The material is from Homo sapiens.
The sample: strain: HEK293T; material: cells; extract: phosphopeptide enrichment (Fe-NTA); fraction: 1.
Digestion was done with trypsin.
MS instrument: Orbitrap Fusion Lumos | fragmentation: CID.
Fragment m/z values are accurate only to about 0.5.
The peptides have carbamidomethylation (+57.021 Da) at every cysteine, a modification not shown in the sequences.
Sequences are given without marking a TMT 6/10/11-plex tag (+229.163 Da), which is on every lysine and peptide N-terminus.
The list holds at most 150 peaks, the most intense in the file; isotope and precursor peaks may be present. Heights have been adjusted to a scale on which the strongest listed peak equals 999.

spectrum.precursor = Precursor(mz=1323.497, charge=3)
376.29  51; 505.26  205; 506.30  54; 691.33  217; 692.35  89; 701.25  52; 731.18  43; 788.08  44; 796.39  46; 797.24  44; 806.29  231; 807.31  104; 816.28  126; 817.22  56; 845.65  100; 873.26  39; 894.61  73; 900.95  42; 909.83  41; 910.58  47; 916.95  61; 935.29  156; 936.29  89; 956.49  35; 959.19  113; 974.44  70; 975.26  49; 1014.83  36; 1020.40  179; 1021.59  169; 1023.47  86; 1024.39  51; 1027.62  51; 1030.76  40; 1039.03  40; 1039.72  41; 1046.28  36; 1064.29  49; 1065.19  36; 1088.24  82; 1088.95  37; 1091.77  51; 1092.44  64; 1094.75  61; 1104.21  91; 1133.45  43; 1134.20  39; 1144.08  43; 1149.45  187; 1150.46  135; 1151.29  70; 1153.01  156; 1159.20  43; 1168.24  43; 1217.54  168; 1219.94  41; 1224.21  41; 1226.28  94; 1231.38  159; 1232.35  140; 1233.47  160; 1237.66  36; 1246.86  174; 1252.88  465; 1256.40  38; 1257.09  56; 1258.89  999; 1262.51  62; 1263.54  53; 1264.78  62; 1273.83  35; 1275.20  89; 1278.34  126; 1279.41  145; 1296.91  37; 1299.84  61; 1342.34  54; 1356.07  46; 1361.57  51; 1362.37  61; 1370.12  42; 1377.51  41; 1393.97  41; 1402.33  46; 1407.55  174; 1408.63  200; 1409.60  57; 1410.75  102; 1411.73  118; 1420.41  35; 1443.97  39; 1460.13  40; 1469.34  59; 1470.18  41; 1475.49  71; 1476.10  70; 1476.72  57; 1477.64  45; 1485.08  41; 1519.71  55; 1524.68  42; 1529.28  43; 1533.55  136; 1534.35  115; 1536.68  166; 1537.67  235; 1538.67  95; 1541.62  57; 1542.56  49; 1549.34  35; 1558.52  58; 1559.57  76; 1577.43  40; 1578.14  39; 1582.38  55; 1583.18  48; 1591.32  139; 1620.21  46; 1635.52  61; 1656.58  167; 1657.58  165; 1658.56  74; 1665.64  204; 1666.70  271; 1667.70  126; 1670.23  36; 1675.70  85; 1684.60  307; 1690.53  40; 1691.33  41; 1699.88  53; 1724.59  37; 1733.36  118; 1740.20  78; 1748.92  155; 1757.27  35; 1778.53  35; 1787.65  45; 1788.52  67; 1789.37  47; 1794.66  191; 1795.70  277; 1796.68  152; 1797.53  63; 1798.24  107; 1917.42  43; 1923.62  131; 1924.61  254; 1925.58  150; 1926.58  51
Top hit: LDNEDGFEEEEEEEEEMT[Phospho]DES[Phospho]EEDGEEK
Confidence: secure, 99%
Elemental formula: C148[13C]8H234N32[15N]2O80P2S | Calculated monoisotopic mass: 3967.4692 Da | Intensity explained: 30% | Cleavages seen: 19 of 27 | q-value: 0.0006 | Protein match: Claspin (CLSPN, Q9HAW4)
Explained peaks:
- y1, 376.29
- y2, 505.26
- y4, 691.33
- y5, 806.29
- y6, 935.29
- y8, 1231.38
- y10, 1475.49
- y11, 1656.58
- y12, 1787.65
- y14++, 1023.47
- y15++, 1088.24
- y20++, 1410.75
- b4, 701.25
- b5, 816.28
- b6, 873.26
- b7, 1020.40
- b8, 1149.45
- b10, 1407.55
- b11, 1536.68
- b12, 1665.64
- b13, 1794.66
- b14, 1923.62
- y8-H3PO4, 1133.45
- y9-H3PO4, 1262.51
- y10-H3PO4, 1377.51
- y11-H3PO4, 1558.52
- y13-H3PO4++, 909.83
- y14-H3PO4++, 974.44
- y2 iso1, 506.30
- y4 iso1, 692.35
- y5 iso1, 807.31
- b5 iso1, 817.22
- y6 iso1, 936.29
- b8 iso1, 1150.46
- y8 iso1, 1232.35
- y9-H3PO4 iso1, 1263.54
- y11 iso1, 1657.58